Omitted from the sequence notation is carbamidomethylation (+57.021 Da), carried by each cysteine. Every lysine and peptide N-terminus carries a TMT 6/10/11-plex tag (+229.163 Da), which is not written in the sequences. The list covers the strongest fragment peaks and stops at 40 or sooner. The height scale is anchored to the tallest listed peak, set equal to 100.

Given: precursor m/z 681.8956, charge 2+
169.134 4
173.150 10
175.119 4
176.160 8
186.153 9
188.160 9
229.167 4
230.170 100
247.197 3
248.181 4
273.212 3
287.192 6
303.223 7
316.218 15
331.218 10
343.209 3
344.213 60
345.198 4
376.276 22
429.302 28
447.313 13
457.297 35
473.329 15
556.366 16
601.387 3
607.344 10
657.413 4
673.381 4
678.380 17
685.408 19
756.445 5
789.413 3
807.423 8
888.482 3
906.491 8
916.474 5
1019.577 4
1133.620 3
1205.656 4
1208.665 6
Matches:
1. NIVEACAK 99%
Modified residues: only the fixed ones
Elemental formula: C53[13C]8H105N13[15N]2O17S
Error: +1.7 ppm
Intensity explained: 76%
Cleavages seen: 7 of 7
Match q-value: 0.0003
Marked peaks: 230.170 cleaved tag, 344.213 b1, 457.297 b2, 429.302 a2, 376.276 y1, 685.408 b4, 678.380 y4, 556.366 b3, 316.218 a1, 447.313 y2, 607.344 y3, 906.491 y6, 807.423 y5, 756.445 b5, 916.474 b6, 657.413 a4, 1019.577 y7, 673.381 precursor-NH3^2+, 888.482 y6-H2O, 789.413 y5-H2O

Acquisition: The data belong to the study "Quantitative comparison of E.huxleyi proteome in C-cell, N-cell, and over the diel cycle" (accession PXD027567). The analysed material came from Emiliania huxleyi. Protease used: trypsin. The fragmentation method was HCD, and the measurements were made on Q Exactive HF.